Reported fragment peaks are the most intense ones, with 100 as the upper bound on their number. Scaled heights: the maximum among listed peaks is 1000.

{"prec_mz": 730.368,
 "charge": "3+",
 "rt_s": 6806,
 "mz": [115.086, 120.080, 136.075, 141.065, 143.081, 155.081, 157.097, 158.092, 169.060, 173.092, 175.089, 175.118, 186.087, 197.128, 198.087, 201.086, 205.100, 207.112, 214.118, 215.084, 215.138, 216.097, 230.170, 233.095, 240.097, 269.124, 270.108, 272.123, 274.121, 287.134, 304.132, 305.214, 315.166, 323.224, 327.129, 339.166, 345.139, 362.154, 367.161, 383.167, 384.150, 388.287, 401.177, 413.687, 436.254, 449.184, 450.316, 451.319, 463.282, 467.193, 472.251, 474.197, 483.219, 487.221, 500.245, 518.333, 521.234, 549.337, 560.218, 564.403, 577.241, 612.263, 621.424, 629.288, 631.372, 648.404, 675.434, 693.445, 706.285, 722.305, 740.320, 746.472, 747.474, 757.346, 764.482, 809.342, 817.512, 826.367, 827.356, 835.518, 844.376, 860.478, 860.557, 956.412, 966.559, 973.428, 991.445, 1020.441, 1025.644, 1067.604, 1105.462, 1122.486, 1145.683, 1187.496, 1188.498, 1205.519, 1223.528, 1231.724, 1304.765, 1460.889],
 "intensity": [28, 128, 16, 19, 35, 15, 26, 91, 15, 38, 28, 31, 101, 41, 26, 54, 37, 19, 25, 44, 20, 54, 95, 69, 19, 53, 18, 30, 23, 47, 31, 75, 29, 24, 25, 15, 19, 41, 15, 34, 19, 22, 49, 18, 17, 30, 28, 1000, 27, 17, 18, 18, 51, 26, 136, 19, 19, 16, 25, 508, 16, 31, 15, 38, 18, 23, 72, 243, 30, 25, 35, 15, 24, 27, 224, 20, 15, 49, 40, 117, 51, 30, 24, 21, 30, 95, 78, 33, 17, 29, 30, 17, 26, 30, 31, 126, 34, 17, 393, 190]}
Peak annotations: int AA-CO = 115.086 | immonium F = 120.080 | int AA = 143.081 | int AT-H2O = 155.081 | a2 = 158.092 | b2-NH3 = 169.060 | int AT = 173.092 | b2 = 186.087 | int TN-H2O = 198.087 | int AE = 201.086 | int MT-CO = 205.100 | int NV = 214.118 | int MT-H2O = 215.084 | int TN = 216.097 | int MT = 233.095 | b3-H2O = 269.124 | b3-NH3 = 270.108 | int AAE = 272.123 | int MAA = 274.121 | b3 = 287.134 | int TMA = 304.132 | intact tag = 305.214 | int TNV = 315.166 | int EQS-H2O = 327.129 | int EQS = 345.139 | b4-H2O = 383.167 | b4-NH3 = 384.150 | b4 = 401.177 | y1 = 451.319 | int SFMT = 467.193 | a5 = 472.251 | b5-NH3 = 483.219 | b5 = 500.245 | y2 = 564.403 | b6-NH3 = 612.263 | b6 = 629.288 | y3-H2O = 675.434 | y3 = 693.445 | b7-NH3 = 740.320 | y4-H2O = 746.472 | b7 = 757.346 | y4 = 764.482 | y5-H2O = 817.512 | b8-H2O = 826.367 | b8-NH3 = 827.356 | y5 = 835.518 | b8 = 844.376 | y6 = 966.559 | b9-H2O = 973.428 | b9 = 991.445 | y7 = 1067.604 | b10-NH3 = 1105.462 | b10 = 1122.486 | b11-H2O = 1205.519 | b11 = 1223.528
Peptide call: NATNVEQSFMTMAAEIK(+304.21), firm
Elemental formula: C87[13C]7H154N22[15N]2O31S2 | Share of listed intensity explained: 72% | Protein match: Ras-related protein Rab-1A (Rab1a, P62821) | Protein positions: 157-173

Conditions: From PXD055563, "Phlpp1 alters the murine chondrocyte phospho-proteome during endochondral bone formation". This sample is of Mus musculus origin. Experimental condition: material: chondrocytes; extract: total protein (unenriched); fraction: 10. Protease: trypsin. Instrument used: Orbitrap Fusion Lumos.